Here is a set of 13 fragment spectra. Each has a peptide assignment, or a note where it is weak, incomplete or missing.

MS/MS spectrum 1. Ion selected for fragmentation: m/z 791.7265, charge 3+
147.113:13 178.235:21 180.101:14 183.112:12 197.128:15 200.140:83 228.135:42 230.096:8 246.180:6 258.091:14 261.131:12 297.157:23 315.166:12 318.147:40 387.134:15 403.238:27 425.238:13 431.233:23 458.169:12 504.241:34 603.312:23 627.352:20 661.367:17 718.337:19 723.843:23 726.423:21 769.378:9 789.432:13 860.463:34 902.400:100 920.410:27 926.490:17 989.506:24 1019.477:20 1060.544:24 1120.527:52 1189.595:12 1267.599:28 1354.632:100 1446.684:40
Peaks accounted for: 147.113 is y1+, 197.128 is b2-CH4SO+, 246.180 is y2+, 261.131 is b2+, 318.147 is b3+, 387.134 is int. PC(+57.02)E, 403.238 is a4+, 425.238 is int. PVVE, 431.233 is b4+, 458.169 is int. EAPC(+57.02), 627.352 is b6+, 661.367 is y6+, 723.843 is y13++, 726.423 is b7+, 789.432 is y7+, 860.463 is y8+, 926.490 is b9+, 989.506 is y9+, 1060.544 is y10+, 1189.595 is y11+, 1446.684 is y13+
ID: LM(+15.99)GIPVVEAPC(+57.02)EAEAQC(+57.02)AALVK picked at isotope +1 (high)
Bonds covered: 14 of 21

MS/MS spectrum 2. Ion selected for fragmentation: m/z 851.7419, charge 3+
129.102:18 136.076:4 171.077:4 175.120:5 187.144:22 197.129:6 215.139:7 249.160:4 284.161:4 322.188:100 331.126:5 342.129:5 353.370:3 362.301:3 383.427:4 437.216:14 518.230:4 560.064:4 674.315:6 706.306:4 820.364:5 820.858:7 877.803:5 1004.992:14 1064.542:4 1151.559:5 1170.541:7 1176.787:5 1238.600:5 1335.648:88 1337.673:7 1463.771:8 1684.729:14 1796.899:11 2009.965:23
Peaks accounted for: 175.120 is y1+, 187.144 is a2+, 197.129 is b2-H2O+, 215.139 is b2+, 284.161 is b3-H2O+, 322.188 is y2+, 331.126 is int. SEN, 342.129 is int. PDE, 437.216 is y3+, 674.315 is int. PDEGFK, 1004.992 is y18++, 1064.542 is y9+, 1151.559 is y10+, 1238.600 is y11+, 1335.648 is y12+, 1463.771 is y13+, 1796.899 is y16+
ID: ITSENPDEGFKPSSGTVQELN(+0.98)FR (high)
Precursor error: +0.3 ppm | Bonds covered: 11 of 22

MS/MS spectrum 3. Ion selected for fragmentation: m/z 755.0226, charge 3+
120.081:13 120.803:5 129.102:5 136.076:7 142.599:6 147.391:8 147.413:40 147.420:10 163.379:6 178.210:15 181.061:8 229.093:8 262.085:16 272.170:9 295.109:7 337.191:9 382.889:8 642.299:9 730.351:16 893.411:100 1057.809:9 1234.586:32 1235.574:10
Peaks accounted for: 120.081 is immonium F, 136.076 is immonium Y, 229.093 is int. GGN, 262.085 is b2+, 730.351 is y6+, 893.411 is y7+, 1234.586 is y11+
ID: NM(+15.99)PPSVADTVGGNIYTFGSYR picked at isotope +1 (fairly high)
Bonds covered: 4 of 20

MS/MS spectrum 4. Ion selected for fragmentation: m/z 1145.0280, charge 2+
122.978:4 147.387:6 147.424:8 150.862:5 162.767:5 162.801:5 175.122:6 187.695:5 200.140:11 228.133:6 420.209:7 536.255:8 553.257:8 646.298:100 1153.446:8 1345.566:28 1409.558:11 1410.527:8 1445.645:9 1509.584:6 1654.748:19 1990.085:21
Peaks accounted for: 175.122 is y1+, 200.140 is a2+, 228.133 is b2+, 420.209 is y3+, 553.257 is b5-NH3+, 646.298 is y5+, 1153.446 is y9+, 1345.566 is y11-CH4SO+, 1409.558 is y11+
ID: QVLDNPLVQQMM(+15.99)NDPENMR picked at isotope +1 (low); QVLDNPLVQQM(+15.99)MNDPENMR picked at isotope +1 (low)
The site of the modification is ambiguous.

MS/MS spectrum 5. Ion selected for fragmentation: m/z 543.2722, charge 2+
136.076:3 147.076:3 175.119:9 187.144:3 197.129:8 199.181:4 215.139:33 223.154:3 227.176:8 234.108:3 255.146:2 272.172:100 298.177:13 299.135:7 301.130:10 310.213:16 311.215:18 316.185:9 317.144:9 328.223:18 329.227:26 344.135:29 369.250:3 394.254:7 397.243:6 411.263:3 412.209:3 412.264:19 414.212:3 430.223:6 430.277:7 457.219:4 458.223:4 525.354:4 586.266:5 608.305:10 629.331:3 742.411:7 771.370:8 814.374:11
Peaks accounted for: 136.076 is immonium Y, 175.119 is y1+, 255.146 is y2-NH3+, 272.172 is y2+, 344.135 is b2+, 457.219 is b3+, 586.266 is b4+, 629.331 is y5+, 742.411 is y6+, 814.374 is b6+
ID: (+43.01)-YHIELDPR (fairly high)
Precursor error: -0.3 ppm | Bonds covered: 5 of 7

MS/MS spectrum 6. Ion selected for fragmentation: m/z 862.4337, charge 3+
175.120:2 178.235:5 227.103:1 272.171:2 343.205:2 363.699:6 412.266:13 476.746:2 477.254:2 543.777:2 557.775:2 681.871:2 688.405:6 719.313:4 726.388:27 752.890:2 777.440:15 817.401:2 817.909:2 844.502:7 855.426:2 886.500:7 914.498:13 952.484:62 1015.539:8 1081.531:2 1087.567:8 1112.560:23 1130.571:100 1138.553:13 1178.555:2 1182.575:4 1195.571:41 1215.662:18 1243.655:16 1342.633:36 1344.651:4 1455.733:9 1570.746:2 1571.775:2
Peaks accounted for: 175.120 is y1+, 227.103 is int. EP, 272.171 is y2+, 363.699 is y6++, 412.266 is b3+, 476.746 is y8++, 726.388 is y6+, 752.890 is b15++, 777.440 is b8+, 817.401 is b16++, 817.909 is b16++ iso1, 855.426 is y7+, 886.500 is a9+, 914.498 is b9+, 952.484 is y8+, 1015.539 is b10+, 1081.531 is y9+, 1112.560 is b11-H2O+, 1130.571 is b11+, 1138.553 is y10+, 1178.555 is y11-NH3+, 1195.571 is y11+, 1215.662 is a12+, 1243.655 is b12+, 1342.633 is y12+, 1455.733 is y13+, 1570.746 is y14+
ID: (+43.01)-VLRPPGGGHTDIFGGEPEPQQTPR (fairly high)
Precursor error: +0.4 ppm | Bonds covered: 14 of 23

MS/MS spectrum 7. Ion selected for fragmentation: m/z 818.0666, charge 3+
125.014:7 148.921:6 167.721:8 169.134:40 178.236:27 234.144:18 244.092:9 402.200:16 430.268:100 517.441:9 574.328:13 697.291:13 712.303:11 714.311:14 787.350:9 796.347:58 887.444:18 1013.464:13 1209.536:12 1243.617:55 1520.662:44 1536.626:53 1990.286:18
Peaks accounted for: 234.144 is y2+, 244.092 is b2+, 430.268 is y4+, 697.291 is b6-NH3+, 714.311 is b6+, 796.347 is b7-NH3+, 887.444 is y8+, 1013.464 is b9+, 1243.617 is y12+
ID: QDNLENVAEPVN(+0.98)GAINDEVPVSK (fairly high)
Precursor error: +0.6 ppm | Bonds covered: 7 of 22

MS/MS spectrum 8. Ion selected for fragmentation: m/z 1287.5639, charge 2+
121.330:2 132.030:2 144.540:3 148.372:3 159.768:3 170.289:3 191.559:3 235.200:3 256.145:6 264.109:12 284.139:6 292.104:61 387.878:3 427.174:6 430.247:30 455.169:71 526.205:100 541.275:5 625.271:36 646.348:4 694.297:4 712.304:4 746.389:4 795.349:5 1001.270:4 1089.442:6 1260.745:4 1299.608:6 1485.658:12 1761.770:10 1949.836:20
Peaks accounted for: 256.145 is int. PW-CO, 264.109 is a3+, 284.139 is int. PW, 292.104 is b3+, 427.174 is a4+, 430.247 is y3+, 455.169 is b4+, 526.205 is b5+, 541.275 is y4-NH3+, 625.271 is b6+, 694.297 is b7-H2O+, 712.304 is b7+, 746.389 is y6+, 795.349 is b8-H2O+, 1089.442 is b10+, 1299.608 is y11+, 1485.658 is y13+, 1761.770 is y15+, 1949.836 is y17+
ID: GN(-17.03)HYAVSTFEGEGGYFETSQPWK (low)

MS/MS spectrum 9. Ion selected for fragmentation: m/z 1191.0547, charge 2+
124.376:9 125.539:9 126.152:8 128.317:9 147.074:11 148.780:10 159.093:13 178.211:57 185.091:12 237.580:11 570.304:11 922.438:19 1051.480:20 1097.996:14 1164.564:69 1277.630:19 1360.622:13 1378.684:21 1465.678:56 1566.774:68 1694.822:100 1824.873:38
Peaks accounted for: 159.093 is immonium W, 185.091 is int. PS, 922.438 is y8+, 1051.480 is y9+, 1164.564 is y10+, 1277.630 is y11+, 1378.684 is y12+, 1566.774 is y14+, 1694.822 is y16+
ID: ADPSWEGATSTLLESAEMTVER picked at isotope +1 (fairly high)
Bonds covered: 7 of 21

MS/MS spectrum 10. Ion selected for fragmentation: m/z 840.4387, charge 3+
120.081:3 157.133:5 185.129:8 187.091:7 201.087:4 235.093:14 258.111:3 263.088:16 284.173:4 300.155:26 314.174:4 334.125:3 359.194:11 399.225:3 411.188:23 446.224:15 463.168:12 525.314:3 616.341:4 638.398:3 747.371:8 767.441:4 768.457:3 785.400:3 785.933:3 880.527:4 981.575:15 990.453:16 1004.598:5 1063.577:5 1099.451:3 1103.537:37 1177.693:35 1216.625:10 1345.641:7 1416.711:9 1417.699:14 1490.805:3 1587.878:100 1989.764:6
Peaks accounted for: 120.081 is immonium F, 157.133 is a2+, 185.129 is b2+, 258.111 is int. EQ, 284.173 is y2+, 300.155 is b3+, 399.225 is b4+, 411.188 is int. PPTD, 525.314 is y4+, 638.398 is y5+, 767.441 is y6+, 785.933 is y14-NH3++, 880.527 is y7+, 981.575 is y8+, 1177.693 is y10+, 1587.878 is y14+
ID: ALDVFEQEPPTDPVTLEIIQHK (high)
Precursor error: -0.5 ppm | Bonds covered: 11 of 21

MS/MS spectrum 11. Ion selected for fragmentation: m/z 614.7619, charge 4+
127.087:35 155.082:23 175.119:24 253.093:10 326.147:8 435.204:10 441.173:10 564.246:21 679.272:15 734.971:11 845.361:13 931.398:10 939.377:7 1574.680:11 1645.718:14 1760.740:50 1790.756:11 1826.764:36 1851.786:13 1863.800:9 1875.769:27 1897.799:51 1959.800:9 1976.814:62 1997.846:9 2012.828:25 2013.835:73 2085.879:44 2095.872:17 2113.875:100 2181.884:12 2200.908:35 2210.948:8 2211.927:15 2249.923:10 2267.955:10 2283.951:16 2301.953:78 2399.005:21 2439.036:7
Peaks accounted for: 127.087 is a2+, 155.082 is b2+, 175.119 is y1+, 326.147 is int. STH, 441.173 is int. STHD, 1851.786 is y16+, 2085.879 is y18+, 2200.908 is y19+, 2283.951 is y20-H2O+, 2301.953 is y20+, 2399.005 is y21+
ID: GPTDAYCDEM(+15.99)ERSTHDALCAVR (low)

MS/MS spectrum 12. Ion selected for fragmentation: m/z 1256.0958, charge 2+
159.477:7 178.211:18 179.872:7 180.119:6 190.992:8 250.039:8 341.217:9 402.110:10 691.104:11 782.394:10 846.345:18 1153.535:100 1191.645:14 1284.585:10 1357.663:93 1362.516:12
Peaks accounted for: 341.217 is b3+, 846.345 is y7+, 1153.535 is y10+, 1357.663 is b11+
ID: VIQWATYHKDDPPLPEDDENK picked at isotope +1 (low)

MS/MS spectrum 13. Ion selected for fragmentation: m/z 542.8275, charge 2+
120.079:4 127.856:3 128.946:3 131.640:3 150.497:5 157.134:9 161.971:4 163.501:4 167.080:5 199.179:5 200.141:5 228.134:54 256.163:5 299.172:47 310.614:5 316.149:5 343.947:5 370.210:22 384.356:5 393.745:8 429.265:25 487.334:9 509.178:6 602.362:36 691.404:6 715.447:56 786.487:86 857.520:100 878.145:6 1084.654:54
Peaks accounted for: 200.141 is a2+, 228.134 is b2+, 299.172 is b3+, 370.210 is b4+, 393.745 is y7++, 429.265 is y8++, 487.334 is y4+, 602.362 is y5+, 715.447 is y6+, 786.487 is y7+, 857.520 is y8+, 1084.654 is precursor+
ID: (+43.01)-ALAALDALRK (medium)

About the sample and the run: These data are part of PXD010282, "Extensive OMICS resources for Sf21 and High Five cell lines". Species listed for the study: Spodoptera frugiperda and Trichoplusia ni. Cleaved with trypsin. Fragments with a clear isotope pattern were recalculated as singly charged ions.